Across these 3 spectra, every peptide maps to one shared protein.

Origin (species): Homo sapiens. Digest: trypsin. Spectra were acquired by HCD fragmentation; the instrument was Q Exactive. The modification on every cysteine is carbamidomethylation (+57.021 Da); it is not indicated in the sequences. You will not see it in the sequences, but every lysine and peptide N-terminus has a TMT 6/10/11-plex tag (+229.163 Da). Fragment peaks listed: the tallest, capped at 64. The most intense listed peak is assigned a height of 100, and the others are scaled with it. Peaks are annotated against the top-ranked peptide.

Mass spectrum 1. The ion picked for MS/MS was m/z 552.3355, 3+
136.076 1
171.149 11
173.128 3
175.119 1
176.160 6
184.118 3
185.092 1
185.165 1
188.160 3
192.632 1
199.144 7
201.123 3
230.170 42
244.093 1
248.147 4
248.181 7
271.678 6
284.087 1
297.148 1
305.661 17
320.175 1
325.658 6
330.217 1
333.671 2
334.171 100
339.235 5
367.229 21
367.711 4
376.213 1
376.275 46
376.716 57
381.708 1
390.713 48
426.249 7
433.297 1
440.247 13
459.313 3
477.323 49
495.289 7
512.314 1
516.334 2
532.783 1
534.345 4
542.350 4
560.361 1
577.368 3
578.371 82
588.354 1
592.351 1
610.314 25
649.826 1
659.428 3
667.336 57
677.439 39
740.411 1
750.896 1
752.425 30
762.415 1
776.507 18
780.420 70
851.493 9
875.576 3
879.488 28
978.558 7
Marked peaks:
376.275,y1
477.323,y2
578.371,y3
677.439,y4
776.507,y5
875.576,y6
367.229,b1
184.118,b1^2+
495.289,b2
248.147,b2^2+
610.314,b3
305.661,b3^2+
667.336,b4
334.171,b4^2+
780.420,b5
390.713,b5^2+
879.488,b6
440.247,b6^2+
978.558,b7
459.313,y2-H2O
560.361,y3-H2O
659.428,y4-H2O
330.217,y4-H2O^2+
297.148,b3-NH3^2+
325.658,b4-NH3^2+
762.415,b5-H2O
381.708,b5-H2O^2+
339.235,a1
752.425,a5
851.493,a6
171.149,internal-VV-CO
173.128,internal-VT-CO
199.144,internal-VV
201.123,internal-VT
244.093,internal-QD
230.170,whole tag
Shortlist:
* HQDGLVVVTTK 99%

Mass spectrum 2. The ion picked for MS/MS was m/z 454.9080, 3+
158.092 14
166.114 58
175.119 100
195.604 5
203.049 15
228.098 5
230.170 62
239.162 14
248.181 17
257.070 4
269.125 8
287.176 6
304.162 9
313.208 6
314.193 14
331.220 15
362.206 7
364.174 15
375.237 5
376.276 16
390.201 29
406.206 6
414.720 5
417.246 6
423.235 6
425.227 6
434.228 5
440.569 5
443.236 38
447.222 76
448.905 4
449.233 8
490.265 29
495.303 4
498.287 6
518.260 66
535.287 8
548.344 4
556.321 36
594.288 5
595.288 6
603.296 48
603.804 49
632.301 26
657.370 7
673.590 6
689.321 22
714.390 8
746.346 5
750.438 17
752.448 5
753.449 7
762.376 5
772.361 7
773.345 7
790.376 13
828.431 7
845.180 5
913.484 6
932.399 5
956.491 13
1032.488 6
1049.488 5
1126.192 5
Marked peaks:
175.119,y1
331.220,y2
166.114,y2^2+
287.176,y4^2+
423.235,y7^2+
390.201,b1
447.222,b2
518.260,b3
632.301,b4
689.321,b5
790.376,b6
1032.488,b8
158.092,y1-NH3
313.208,y2-H2O
314.193,y2-NH3
443.236,y3-NH3
556.321,y4-NH3
657.370,y5-NH3
714.390,y6-NH3
828.431,y7-NH3
414.720,y7-NH3^2+
956.491,y9-NH3
772.361,b6-H2O
773.345,b6-NH3
362.206,a1
490.265,a3
762.376,a6
448.905,prec-H2O^3+
449.233,prec-NH3^3+
230.170,whole tag
Shortlist:
* CGANGTIERR 99%

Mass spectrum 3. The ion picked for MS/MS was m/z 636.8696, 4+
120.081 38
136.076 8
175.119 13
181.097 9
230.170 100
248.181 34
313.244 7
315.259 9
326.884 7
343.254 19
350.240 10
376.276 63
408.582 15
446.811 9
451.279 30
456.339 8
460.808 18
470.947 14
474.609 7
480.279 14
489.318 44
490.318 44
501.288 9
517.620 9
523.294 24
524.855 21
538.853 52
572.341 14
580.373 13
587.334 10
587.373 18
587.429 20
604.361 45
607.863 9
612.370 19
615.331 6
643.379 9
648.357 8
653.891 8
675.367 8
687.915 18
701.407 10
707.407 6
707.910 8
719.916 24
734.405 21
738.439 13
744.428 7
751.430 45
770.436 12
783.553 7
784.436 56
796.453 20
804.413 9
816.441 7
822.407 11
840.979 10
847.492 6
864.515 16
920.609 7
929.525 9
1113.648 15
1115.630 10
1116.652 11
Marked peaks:
376.276,y1
490.318,y2
604.361,y3
751.430,y4
864.515,y5
587.429,b1
783.553,b3
920.609,b4
460.808,b4^2+
489.318,b5^2+
538.853,b6^2+
612.370,b7^2+
408.582,b7^3+
719.916,b9^2+
480.279,b9^3+
784.436,b10^2+
523.294,b10^3+
840.979,b11^2+
587.334,y3-NH3
734.405,y4-NH3
847.492,y5-NH3
804.413,y12-NH3^2+
653.891,b8-H2O^2+
120.081,imm. F
230.170,whole tag
Shortlist:
* KPVHGVM[+15.9949]TNEIIFNNK 99%

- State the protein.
  Mucin-5AC (MUC5AC, P98088).